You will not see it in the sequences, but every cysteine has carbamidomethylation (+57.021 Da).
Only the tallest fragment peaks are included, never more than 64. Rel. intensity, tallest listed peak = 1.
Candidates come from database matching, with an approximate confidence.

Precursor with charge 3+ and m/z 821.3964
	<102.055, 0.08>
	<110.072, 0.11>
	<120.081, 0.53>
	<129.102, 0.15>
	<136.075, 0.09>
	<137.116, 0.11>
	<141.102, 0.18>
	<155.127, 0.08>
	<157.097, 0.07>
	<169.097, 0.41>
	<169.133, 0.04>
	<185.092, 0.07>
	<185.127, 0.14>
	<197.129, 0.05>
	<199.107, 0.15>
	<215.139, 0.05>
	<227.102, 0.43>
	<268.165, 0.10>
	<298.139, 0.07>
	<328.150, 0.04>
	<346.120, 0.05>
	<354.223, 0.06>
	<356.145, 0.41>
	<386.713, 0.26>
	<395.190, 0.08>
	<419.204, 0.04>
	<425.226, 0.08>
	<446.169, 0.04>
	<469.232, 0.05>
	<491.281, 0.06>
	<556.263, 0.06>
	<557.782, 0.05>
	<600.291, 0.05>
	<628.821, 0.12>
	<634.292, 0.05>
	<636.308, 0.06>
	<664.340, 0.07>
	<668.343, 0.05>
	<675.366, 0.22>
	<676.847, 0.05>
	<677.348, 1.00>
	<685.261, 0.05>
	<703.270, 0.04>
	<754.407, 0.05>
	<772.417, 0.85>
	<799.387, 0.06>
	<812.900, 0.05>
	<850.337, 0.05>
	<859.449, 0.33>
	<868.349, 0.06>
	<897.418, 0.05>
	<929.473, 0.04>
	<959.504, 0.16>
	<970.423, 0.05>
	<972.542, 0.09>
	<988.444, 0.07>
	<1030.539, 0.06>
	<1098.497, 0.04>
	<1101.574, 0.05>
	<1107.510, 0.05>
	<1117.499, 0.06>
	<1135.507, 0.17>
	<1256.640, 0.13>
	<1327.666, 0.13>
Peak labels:
y1	155.127
y3	354.223
y4	491.281
y6	675.366
y7	772.417
y7^2	386.713
y8	859.449
y9	972.542
y10	1101.574
y12	1327.666
y12^2	664.340
b2	169.097
b3	268.165
b10	988.444
b11	1135.507
y1-18	137.116
y7-18	754.407
b10-18	970.423
b11-18	1117.499
a2	141.102
a11	1107.510
int(PS-28)	157.097
int(PV-28)	169.133
int(PS)	185.092
int(PV)	197.129
int(PE-28)	199.107
int(PE)	227.102
int(PEE)	356.145
int(PPSH)	419.204
int(PSTC)	446.169
int(PEEL)	469.232
int(PEELS)	556.263
imm(E)	102.055
imm(H)	110.072
imm(F)	120.081
Potential peptides: {"APVPSTCSSTFPEELSPPSHQAK(+8)": 0.99}
Mods: a heavy SILAC label on K23; Chemical formula: C100[13C]6H164N26[15N]2O37S; Theoretical neutral mass: 2461.1675 Da; Precursor mass error: -0.0 ppm; Backbone bonds with an ion: 12 of 22; From protein: Nuclear mitotic apparatus protein 1 (NUMA1, Q14980); Residues: 154-176; Taxon: Homo sapiens; Residues whose order the peaks leave open: A1-P2, P4-T10, P12-E13, P18-S19, Q21-A22

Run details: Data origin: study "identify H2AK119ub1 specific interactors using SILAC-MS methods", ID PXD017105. The biological source of the sample is Homo sapiens. Sample conditions: strain: HEK293T; material: nuclear extract pull-down; extract: mononucleosome pull-down, in-gel digest; bait: H2AK119ub1 mononucleosome and unmodified H2A mononucleosome mixed. The digesting enzyme was trypsin. Mass spectrometer Q Exactive, fragmentation HCD.